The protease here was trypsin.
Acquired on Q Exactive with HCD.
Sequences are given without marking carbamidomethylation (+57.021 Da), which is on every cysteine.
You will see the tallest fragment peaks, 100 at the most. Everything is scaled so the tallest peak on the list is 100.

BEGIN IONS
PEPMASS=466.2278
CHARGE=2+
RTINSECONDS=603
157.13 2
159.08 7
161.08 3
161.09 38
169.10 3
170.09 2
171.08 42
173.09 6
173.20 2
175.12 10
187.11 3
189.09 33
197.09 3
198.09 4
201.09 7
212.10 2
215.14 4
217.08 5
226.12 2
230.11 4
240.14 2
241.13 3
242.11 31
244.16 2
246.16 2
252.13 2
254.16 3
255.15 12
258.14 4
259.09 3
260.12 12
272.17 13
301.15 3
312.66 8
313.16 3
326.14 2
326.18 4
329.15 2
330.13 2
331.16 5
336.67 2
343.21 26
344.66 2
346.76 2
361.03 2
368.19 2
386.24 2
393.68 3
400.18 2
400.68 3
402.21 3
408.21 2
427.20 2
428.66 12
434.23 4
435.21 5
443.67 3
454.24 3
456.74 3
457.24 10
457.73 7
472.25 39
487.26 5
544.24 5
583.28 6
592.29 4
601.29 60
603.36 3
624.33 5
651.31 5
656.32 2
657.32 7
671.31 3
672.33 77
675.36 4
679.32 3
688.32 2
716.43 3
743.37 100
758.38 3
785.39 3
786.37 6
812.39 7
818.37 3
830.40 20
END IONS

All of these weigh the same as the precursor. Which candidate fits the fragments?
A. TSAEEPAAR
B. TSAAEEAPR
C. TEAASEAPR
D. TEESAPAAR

Answer B: TSAAEEAPR. Matched ions (b and y): 8 for A, 13 for B, 5 for C and 3 for D.

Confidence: 99%
Fragment assignments: 159.08 is internal-SA, 161.09 is a2, 169.10 is internal-AP, 171.08 is b2-H2O, 173.09 is internal-AE-CO, 175.12 is y1, 189.09 is b2, 201.09 is internal-AE, 212.10 is internal-SAA-H2O, 230.11 is internal-SAA, 242.11 is b3-H2O, 254.16 is y2-H2O, 255.15 is y2-NH3, 259.09 is internal-EE, 260.12 is b3, 272.17 is y2, 301.15 is y5^2, 326.18 is y3-NH3, 330.13 is internal-AEE, 331.16 is b4, 336.67 is y6^2, 343.21 is y3, 454.24 is y4-H2O, 472.25 is y4, 583.28 is y5-H2O, 601.29 is y5, 672.33 is y6, 743.37 is y7, 812.39 is y8-H2O, 830.40 is y8